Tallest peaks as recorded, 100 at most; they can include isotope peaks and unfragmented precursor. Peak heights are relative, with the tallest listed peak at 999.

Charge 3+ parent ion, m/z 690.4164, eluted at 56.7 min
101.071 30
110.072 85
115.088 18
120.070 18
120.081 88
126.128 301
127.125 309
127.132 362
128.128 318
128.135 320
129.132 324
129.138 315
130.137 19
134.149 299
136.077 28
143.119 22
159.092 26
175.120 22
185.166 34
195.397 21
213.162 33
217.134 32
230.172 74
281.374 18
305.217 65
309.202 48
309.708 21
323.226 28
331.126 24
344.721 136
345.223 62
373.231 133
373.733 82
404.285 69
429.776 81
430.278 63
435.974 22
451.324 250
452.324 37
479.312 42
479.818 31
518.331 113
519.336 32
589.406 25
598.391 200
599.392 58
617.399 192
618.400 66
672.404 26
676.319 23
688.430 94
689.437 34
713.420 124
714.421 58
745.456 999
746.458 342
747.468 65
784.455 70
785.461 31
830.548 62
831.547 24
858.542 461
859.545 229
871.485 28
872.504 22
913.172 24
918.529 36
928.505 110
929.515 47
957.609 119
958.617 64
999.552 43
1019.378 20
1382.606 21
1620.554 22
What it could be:
* (+304.21)-VNVAGLVLAGSADFK(+304.21): 0.99
Chemical formula: C82[13C]14H159N19[15N]4O26 | Precursor error: +4.6 ppm | Share of listed intensity explained: 84% | Cleavages seen: 14 of 14 | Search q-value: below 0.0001 | Order not shown by the fragments: none
Ions assigned:
120.081: imm F
126.128: reporter ion
127.125: reporter ion
127.132: reporter ion
128.128: reporter ion
128.135: reporter ion
129.132: reporter ion
129.138: reporter ion
130.137: reporter ion
134.149: reporter ion
185.166: internal-LV-CO
213.162: internal-LV
305.217: whole tag
331.126: internal-GSAD
404.285: b1
451.324: y1
452.324: y1 isotope
518.331: b2
519.336: b2 isotope
589.406: a3
598.391: y2
599.392: y2 isotope
617.399: b3
618.400: b3 isotope
688.430: b4
689.437: b4 isotope
713.420: y3
714.421: y3 isotope
745.456: b5
746.458: b5 isotope
747.468: b5 2nd isotope
784.455: y4
785.461: y4 isotope
830.548: a6
831.547: a6 isotope
858.542: b6
859.545: b6 isotope
871.485: y5
928.505: y6
929.515: y6 isotope
957.609: b7
958.617: b7 isotope
999.552: y7

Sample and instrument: The sample comes from Mus musculus. Conditions of this sample: material: medial prefrontal cortex. Enzymatic digestion was performed using trypsin. Note that the instrument was Orbitrap Fusion Lumos.